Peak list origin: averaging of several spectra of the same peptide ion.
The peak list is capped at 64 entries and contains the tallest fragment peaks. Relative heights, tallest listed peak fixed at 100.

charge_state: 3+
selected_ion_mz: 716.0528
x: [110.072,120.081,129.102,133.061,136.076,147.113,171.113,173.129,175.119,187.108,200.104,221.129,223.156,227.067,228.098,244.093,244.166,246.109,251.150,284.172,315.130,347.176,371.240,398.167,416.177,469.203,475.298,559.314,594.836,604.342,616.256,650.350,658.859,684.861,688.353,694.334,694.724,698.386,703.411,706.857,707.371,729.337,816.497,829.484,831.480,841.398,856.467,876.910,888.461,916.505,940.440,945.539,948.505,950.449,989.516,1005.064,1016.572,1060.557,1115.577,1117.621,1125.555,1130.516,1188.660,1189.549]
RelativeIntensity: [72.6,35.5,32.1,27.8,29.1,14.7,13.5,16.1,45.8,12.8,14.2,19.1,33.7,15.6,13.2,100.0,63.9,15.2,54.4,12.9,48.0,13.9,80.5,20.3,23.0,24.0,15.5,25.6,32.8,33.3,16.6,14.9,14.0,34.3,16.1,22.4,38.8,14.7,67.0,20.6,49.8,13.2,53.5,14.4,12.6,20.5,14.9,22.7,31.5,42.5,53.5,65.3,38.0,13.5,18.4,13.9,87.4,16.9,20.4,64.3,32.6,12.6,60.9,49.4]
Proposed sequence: HLNIM(+15.99)ITAGPTREPLDPVR (prob. 60%)
Interpreted peaks: y1 +R (175.119) | y3 +PV (371.240) | y17++ (948.505) | b2 +HL (251.150) | b16++ (888.461) | y17-CH4SO++ (916.505) | a2 (223.156) | prec-CH4SO+++ (694.724) | imm. H (110.072)

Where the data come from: The specimen is from Escherichia coli. Fragmentation: HCD.